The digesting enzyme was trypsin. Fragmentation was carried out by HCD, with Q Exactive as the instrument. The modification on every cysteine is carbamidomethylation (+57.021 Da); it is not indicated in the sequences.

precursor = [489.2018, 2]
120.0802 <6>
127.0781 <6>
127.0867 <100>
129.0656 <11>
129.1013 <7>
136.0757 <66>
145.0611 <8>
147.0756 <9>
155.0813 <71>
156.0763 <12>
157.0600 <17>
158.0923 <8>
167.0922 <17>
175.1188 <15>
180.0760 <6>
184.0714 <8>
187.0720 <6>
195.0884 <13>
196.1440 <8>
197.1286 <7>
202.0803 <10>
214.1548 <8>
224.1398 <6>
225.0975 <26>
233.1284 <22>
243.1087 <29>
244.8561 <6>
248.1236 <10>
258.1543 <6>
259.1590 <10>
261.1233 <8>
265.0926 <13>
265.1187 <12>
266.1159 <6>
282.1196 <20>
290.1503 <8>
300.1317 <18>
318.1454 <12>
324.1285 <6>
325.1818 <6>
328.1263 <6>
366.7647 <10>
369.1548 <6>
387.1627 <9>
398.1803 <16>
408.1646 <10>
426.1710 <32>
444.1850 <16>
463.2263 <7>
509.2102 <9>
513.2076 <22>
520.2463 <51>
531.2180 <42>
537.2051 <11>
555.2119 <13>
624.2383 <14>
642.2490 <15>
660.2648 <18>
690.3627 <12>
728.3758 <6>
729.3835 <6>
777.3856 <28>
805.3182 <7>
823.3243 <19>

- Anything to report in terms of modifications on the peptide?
  None to report.

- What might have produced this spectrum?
  * GPYESGSGHS: firm

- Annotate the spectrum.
  127.0867 [a2], 136.0757 [immonium Y], 145.0611 [internal SG], 155.0813 [b2], 167.0922 [internal GH-CO], 195.0884 [internal GH], 225.0975 [y2-H2O], 233.1284 [internal PY-CO], 243.1087 [y2], 261.1233 [internal PY], 266.1159 [y6++], 282.1196 [y3-H2O], 290.1503 [a3], 300.1317 [y3], 318.1454 [b3], 369.1548 [y4-H2O], 387.1627 [y4], 426.1710 [y5-H2O], 444.1850 [y5], 513.2076 [y6-H2O], 531.2180 [y6], 642.2490 [y7-H2O], 660.2648 [y7], 805.3182 [y8-H2O], 823.3243 [y8]

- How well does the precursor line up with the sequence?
  Theoretical m/z = 489.2016, thus error = +0.4 ppm.

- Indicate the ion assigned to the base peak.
  Ion: a2. m/z: 127.0867. Corresponds to the first 2 residues (GP), charge 1+, minus CO.

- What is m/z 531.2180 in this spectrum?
  The peak at m/z 531.2180 comes from y6, that is, the last 6 residues (SGSGHS), charge 1+.

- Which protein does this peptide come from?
  Hornerin (HRNR, Q86YZ3), residues 572 to 581.